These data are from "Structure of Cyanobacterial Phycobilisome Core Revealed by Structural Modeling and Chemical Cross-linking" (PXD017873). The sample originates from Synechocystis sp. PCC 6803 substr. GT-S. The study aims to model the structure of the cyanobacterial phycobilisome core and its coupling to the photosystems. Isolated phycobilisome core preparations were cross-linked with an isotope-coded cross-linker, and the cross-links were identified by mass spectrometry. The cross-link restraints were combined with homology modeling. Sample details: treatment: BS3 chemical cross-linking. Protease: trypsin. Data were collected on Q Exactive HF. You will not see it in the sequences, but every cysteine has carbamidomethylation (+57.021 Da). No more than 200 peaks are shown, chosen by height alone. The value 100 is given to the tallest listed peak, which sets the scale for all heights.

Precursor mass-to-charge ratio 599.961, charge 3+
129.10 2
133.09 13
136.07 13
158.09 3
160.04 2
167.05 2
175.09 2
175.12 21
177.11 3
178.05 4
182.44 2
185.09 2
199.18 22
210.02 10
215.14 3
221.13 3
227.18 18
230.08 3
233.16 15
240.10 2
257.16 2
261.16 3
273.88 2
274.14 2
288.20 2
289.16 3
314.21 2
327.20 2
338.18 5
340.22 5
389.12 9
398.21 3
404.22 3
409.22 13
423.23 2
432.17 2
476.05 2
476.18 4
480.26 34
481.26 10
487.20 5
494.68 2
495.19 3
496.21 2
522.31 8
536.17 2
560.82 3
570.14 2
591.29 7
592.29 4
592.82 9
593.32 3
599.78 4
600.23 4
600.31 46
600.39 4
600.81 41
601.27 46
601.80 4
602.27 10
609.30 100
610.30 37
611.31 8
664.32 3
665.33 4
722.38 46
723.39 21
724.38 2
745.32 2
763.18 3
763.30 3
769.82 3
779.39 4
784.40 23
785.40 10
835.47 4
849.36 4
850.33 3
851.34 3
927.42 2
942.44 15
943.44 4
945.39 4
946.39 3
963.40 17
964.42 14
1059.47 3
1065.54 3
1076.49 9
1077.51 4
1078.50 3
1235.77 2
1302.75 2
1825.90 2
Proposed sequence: ILSSSDMDNLIEAAYR
Conf.: 99%
PTMs: none
Backbone bonds with an ion: 10 of 15
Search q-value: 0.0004
Protein's organism: Synechocystis sp.
Measured neutral mass: 1796.861 Da
Identified fragments: 136.07 is immonium Y; 158.09 is y(1)-NH3; 175.12 is y(1); 199.18 is a(2); 227.18 is b(2); 230.08 is int. DN; 314.21 is b(3); 338.18 is y(2); 409.22 is y(3); 480.26 is y(4); 481.26 is y(4) isotope; 591.29 is y(5)-H2O; 609.30 is y(5); 610.30 is y(5) isotope; 611.31 is y(5) 2nd isotope; 722.38 is y(6); 723.39 is y(6) isotope; 724.38 is y(6) 2nd isotope; 835.47 is y(7); 849.36 is b(8); 945.39 is b(9)-H2O; 946.39 is b(9)-H2O isotope; 963.40 is b(9); 1059.47 is b(10)-NH3; 1076.49 is b(10)